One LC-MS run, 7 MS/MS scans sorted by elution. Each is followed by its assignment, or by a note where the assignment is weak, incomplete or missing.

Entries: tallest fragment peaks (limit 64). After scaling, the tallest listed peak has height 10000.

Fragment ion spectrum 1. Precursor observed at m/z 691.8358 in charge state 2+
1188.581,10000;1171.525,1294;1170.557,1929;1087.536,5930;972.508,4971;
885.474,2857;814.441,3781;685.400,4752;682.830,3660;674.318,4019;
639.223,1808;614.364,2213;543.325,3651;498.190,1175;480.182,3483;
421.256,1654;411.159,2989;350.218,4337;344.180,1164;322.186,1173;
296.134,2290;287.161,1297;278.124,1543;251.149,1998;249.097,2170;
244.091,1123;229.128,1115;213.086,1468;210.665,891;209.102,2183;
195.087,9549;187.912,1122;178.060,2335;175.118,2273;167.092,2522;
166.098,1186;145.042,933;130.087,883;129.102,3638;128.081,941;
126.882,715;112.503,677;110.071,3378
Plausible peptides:
1. GHTDSAEAAPGTIR, 0.99
Molecular formula: C56H91N19O22
Calculated monoisotopic mass: 1381.6586 Da
Peak identities:
1188.581,10000 = y_12;1171.525,1294 = unknown;1170.557,1929 = y_12-H2O;1087.536,5930 = y_11;972.508,4971 = y_10;
885.474,2857 = y_9;814.441,3781 = y_8;685.400,4752 = y_7;682.830,3660 = precursor-H2O^2;674.318,4019 = unknown;
639.223,1808 = unknown;614.364,2213 = y_6;543.325,3651 = y_5;498.190,1175 = b_5;480.182,3483 = b_5-H2O;
421.256,1654 = unknown;411.159,2989 = b_4;350.218,4337 = unknown;344.180,1164 = unknown;322.186,1173 = unknown;
296.134,2290 = b_3;287.161,1297 = unknown;278.124,1543 = b_3-H2O;251.149,1998 = unknown;249.097,2170 = unknown;
244.091,1123 = unknown;229.128,1115 = unknown;213.086,1468 = unknown;210.665,891 = unknown;209.102,2183 = unknown;
195.087,9549 = b_2;187.912,1122 = unknown;178.060,2335 = unknown;175.118,2273 = y_1;167.092,2522 = a_2;
166.098,1186 = unknown;145.042,933 = unknown;130.087,883 = unknown;129.102,3638 = unknown;128.081,941 = unknown;
126.882,715 = unknown;112.503,677 = unknown;110.071,3378 = imm(H)

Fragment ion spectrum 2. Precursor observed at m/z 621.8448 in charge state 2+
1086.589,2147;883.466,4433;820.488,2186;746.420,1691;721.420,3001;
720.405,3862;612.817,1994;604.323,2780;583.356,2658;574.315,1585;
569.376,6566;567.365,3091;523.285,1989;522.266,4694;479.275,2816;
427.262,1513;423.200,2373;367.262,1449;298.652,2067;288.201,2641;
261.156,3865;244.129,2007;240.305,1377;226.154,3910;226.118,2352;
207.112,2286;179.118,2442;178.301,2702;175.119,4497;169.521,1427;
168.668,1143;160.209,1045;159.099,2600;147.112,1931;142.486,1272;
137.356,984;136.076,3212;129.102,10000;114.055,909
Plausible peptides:
1. GVEHVVVYVNK, 0.99
Molecular formula: C57H91N15O16
Calculated monoisotopic mass: 1241.6768 Da
Peak identities:
1086.589,2147 = y_9;883.466,4433 = b_8;820.488,2186 = y_7;746.420,1691 = unknown;721.420,3001 = y_6;
720.405,3862 = b_7;612.817,1994 = unknown;604.323,2780 = unknown;583.356,2658 = unknown;574.315,1585 = unknown;
569.376,6566 = unknown;567.365,3091 = unknown;523.285,1989 = y_4;522.266,4694 = b_5;479.275,2816 = y_8^2;
427.262,1513 = unknown;423.200,2373 = b_4;367.262,1449 = unknown;298.652,2067 = unknown;288.201,2641 = unknown;
261.156,3865 = y_2;244.129,2007 = y_2-NH3;240.305,1377 = unknown;226.154,3910 = unknown;226.118,2352 = unknown;
207.112,2286 = unknown;179.118,2442 = unknown;178.301,2702 = unknown;175.119,4497 = unknown;169.521,1427 = unknown;
168.668,1143 = unknown;160.209,1045 = unknown;159.099,2600 = unknown;147.112,1931 = y_1;142.486,1272 = unknown;
137.356,984 = unknown;136.076,3212 = imm(Y);129.102,10000 = a_2;114.055,909 = unknown

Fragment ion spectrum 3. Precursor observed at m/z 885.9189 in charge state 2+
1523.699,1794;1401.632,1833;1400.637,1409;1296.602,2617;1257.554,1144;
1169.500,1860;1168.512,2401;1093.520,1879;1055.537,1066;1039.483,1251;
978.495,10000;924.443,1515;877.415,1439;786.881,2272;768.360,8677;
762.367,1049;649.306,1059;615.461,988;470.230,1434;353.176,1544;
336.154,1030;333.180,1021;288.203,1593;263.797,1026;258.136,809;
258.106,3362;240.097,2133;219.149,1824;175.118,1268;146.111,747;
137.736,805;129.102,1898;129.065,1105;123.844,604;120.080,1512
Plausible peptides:
1. EQLGSYDPLPNSHGEK, 0.90
Molecular formula: C76H115N21O28
Calculated monoisotopic mass: 1769.8220 Da
Peak identities:
1523.699,1794 = unknown;1401.632,1833 = y_13 isotope;1400.637,1409 = y_13;1296.602,2617 = unknown;1257.554,1144 = unknown;
1169.500,1860 = unknown;1168.512,2401 = unknown;1093.520,1879 = y_10;1055.537,1066 = unknown;1039.483,1251 = unknown;
978.495,10000 = y_9;924.443,1515 = unknown;877.415,1439 = unknown;786.881,2272 = unknown;768.360,8677 = y_7;
762.367,1049 = unknown;649.306,1059 = unknown;615.461,988 = unknown;470.230,1434 = y_4;353.176,1544 = b_3-H2O;
336.154,1030 = unknown;333.180,1021 = unknown;288.203,1593 = unknown;263.797,1026 = unknown;258.136,809 = unknown;
258.106,3362 = b_2;240.097,2133 = b_2-H2O;219.149,1824 = unknown;175.118,1268 = unknown;146.111,747 = unknown;
137.736,805 = unknown;129.102,1898 = y_1-H2O;129.065,1105 = unknown;123.844,604 = unknown;120.080,1512 = unknown

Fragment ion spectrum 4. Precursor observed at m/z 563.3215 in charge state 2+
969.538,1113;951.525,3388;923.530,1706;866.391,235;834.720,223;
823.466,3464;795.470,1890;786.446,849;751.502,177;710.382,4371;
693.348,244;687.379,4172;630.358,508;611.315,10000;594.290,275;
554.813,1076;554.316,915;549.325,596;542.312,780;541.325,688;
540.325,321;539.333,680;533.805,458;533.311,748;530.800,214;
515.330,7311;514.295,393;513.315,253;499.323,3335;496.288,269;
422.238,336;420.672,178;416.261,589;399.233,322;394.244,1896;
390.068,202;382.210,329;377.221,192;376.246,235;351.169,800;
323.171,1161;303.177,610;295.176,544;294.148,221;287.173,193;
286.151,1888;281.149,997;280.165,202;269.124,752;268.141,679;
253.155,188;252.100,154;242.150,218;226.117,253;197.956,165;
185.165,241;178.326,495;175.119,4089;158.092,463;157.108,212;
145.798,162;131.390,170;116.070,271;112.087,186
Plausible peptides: none found

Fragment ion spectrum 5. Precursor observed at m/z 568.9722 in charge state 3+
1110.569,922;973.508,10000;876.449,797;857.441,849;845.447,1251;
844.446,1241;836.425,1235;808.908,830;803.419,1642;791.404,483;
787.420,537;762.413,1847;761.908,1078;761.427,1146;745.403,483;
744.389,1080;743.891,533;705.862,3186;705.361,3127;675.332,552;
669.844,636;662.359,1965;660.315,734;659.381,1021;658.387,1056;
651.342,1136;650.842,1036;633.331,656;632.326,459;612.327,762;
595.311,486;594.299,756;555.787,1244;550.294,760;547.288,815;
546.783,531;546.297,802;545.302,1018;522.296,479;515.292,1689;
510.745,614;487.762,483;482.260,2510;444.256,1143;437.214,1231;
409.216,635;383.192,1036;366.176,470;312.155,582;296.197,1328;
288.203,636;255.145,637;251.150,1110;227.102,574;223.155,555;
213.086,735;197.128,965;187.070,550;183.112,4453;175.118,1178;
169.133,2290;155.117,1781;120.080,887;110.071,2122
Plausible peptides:
1. [Delta:H(2)C(2)]-VGLADLHPDVFATAPR, 0.70
Peak identities:
1110.569,922 = y_10;973.508,10000 = y_9;876.449,797 = y_8;857.441,849 = unknown;845.447,1251 = unknown;
844.446,1241 = unknown;836.425,1235 = unknown;808.908,830 = unknown;803.419,1642 = unknown;791.404,483 = unknown;
787.420,537 = unknown;762.413,1847 = y_14^2 isotope;761.908,1078 = y_14^2;761.427,1146 = y_7;745.403,483 = unknown;
744.389,1080 = unknown;743.891,533 = unknown;705.862,3186 = y_13^2 isotope;705.361,3127 = y_13^2;675.332,552 = unknown;
669.844,636 = y_12^2;662.359,1965 = y_6;660.315,734 = unknown;659.381,1021 = unknown;658.387,1056 = unknown;
651.342,1136 = unknown;650.842,1036 = unknown;633.331,656 = unknown;632.326,459 = unknown;612.327,762 = y_11^2;
595.311,486 = unknown;594.299,756 = unknown;555.787,1244 = y_10^2;550.294,760 = unknown;547.288,815 = unknown;
546.783,531 = y_10-H2O^2;546.297,802 = unknown;545.302,1018 = unknown;522.296,479 = unknown;515.292,1689 = y_5;
510.745,614 = unknown;487.762,483 = unknown;482.260,2510 = b_5;444.256,1143 = y_4;437.214,1231 = int. ADLH;
409.216,635 = unknown;383.192,1036 = unknown;366.176,470 = int. DLH;312.155,582 = int. PDV;296.197,1328 = b_3;
288.203,636 = unknown;255.145,637 = y_2-NH3;251.150,1110 = int. LH;227.102,574 = unknown;223.155,555 = int. LH-CO;
213.086,735 = int. PD;197.128,965 = unknown;187.070,550 = int. AD;183.112,4453 = b_2;175.118,1178 = y_1;
169.133,2290 = unknown;155.117,1781 = a_2;120.080,887 = imm(F);110.071,2122 = imm(H)

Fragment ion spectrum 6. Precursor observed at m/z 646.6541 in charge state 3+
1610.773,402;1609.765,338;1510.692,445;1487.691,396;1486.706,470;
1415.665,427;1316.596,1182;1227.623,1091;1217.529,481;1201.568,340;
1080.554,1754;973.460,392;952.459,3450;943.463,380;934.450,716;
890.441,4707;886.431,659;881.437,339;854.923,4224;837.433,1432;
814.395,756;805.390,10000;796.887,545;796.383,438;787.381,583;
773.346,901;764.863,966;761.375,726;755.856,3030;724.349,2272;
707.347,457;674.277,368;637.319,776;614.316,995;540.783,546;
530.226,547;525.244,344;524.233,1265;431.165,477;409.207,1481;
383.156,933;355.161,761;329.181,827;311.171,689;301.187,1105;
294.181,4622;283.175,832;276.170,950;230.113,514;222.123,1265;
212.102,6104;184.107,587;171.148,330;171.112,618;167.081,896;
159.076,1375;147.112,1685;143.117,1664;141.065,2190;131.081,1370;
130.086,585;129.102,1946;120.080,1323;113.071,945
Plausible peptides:
1. GTAVVN[Ammonia-loss]GEFKDLSLDDFK, 0.75
Peak identities:
1610.773,402 = y_14 isotope;1609.765,338 = y_14;1510.692,445 = y_13;1487.691,396 = unknown;1486.706,470 = unknown;
1415.665,427 = unknown;1316.596,1182 = unknown;1227.623,1091 = y_10;1217.529,481 = unknown;1201.568,340 = unknown;
1080.554,1754 = y_9;973.460,392 = unknown;952.459,3450 = y_8;943.463,380 = unknown;934.450,716 = y_8-H2O;
890.441,4707 = y_16^2;886.431,659 = unknown;881.437,339 = y_16-H2O^2;854.923,4224 = y_15^2;837.433,1432 = y_7;
814.395,756 = unknown;805.390,10000 = y_14^2;796.887,545 = y_14-H2O^2 isotope;796.383,438 = y_14-H2O^2;787.381,583 = unknown;
773.346,901 = unknown;764.863,966 = unknown;761.375,726 = unknown;755.856,3030 = y_13^2;724.349,2272 = y_6;
707.347,457 = y_12^2;674.277,368 = unknown;637.319,776 = y_5;614.316,995 = y_10^2;540.783,546 = y_9^2;
530.226,547 = unknown;525.244,344 = unknown;524.233,1265 = y_4;431.165,477 = unknown;409.207,1481 = y_3;
383.156,933 = int. VN[Ammonia-loss]GE;355.161,761 = unknown;329.181,827 = b_4;311.171,689 = b_4-H2O;301.187,1105 = a_4;
294.181,4622 = y_2;283.175,832 = unknown;276.170,950 = y_2-H2O;230.113,514 = b_3;222.123,1265 = unknown;
212.102,6104 = b_3-H2O;184.107,587 = unknown;171.148,330 = unknown;171.112,618 = int. AV;167.081,896 = unknown;
159.076,1375 = b_2;147.112,1685 = y_1;143.117,1664 = int. AV-CO;141.065,2190 = b_2-H2O;131.081,1370 = a_2;
130.086,585 = y_1-NH3;129.102,1946 = y_1-H2O;120.080,1323 = imm(F);113.071,945 = unknown

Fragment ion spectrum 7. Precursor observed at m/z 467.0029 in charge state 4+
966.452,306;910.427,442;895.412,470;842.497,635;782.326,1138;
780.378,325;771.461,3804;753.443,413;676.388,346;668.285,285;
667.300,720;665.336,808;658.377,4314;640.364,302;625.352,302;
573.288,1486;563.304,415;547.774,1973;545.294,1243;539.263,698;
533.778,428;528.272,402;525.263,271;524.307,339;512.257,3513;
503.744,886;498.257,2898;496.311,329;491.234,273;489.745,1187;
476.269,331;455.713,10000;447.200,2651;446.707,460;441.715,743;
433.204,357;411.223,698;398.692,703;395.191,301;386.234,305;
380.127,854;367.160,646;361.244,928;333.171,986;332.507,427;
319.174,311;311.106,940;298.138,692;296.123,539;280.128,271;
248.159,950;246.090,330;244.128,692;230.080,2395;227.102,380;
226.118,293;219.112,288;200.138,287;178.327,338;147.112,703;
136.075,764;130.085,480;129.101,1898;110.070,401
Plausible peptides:
1. KNGGLGHMN[Ammonia-loss]IALLSDLTK, 0.20
2. KN[Ammonia-loss]GGLGHMNIALLSDLTK, 0.15
Too few site-determining ions to place the modification firmly.
Peak identities (first sequence):
966.452,306 = unknown;910.427,442 = unknown;895.412,470 = unknown;842.497,635 = y_8-H2O;782.326,1138 = unknown;
780.378,325 = unknown;771.461,3804 = y_7-H2O;753.443,413 = unknown;676.388,346 = y_6;668.285,285 = unknown;
667.300,720 = unknown;665.336,808 = unknown;658.377,4314 = y_6-H2O;640.364,302 = unknown;625.352,302 = unknown;
573.288,1486 = unknown;563.304,415 = y_5;547.774,1973 = unknown;545.294,1243 = y_5-H2O;539.263,698 = unknown;
533.778,428 = unknown;528.272,402 = unknown;525.263,271 = unknown;524.307,339 = unknown;512.257,3513 = unknown;
503.744,886 = unknown;498.257,2898 = unknown;496.311,329 = unknown;491.234,273 = unknown;489.745,1187 = unknown;
476.269,331 = y_4;455.713,10000 = unknown;447.200,2651 = unknown;446.707,460 = b_9^2;441.715,743 = unknown;
433.204,357 = unknown;411.223,698 = unknown;398.692,703 = unknown;395.191,301 = unknown;386.234,305 = y_7-H2O^2;
380.127,854 = unknown;367.160,646 = unknown;361.244,928 = y_3;333.171,986 = unknown;332.507,427 = unknown;
319.174,311 = unknown;311.106,940 = unknown;298.138,692 = b_9^3;296.123,539 = unknown;280.128,271 = unknown;
248.159,950 = y_2;246.090,330 = unknown;244.128,692 = unknown;230.080,2395 = unknown;227.102,380 = unknown;
226.118,293 = b_2-NH3;219.112,288 = unknown;200.138,287 = unknown;178.327,338 = unknown;147.112,703 = y_1;
136.075,764 = unknown;130.085,480 = y_1-NH3;129.101,1898 = y_1-H2O;110.070,401 = imm(H)

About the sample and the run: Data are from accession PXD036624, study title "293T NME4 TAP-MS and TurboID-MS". Sample: Homo sapiens. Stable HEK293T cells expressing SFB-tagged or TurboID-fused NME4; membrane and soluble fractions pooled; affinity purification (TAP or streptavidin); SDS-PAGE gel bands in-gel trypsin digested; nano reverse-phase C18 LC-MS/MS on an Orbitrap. Experimental condition: strain: HEK293T; material: cells; treatment: bait: NME4. Enzyme: trypsin. Precursors were fragmented using HCD; instrument: Q Exactive HF.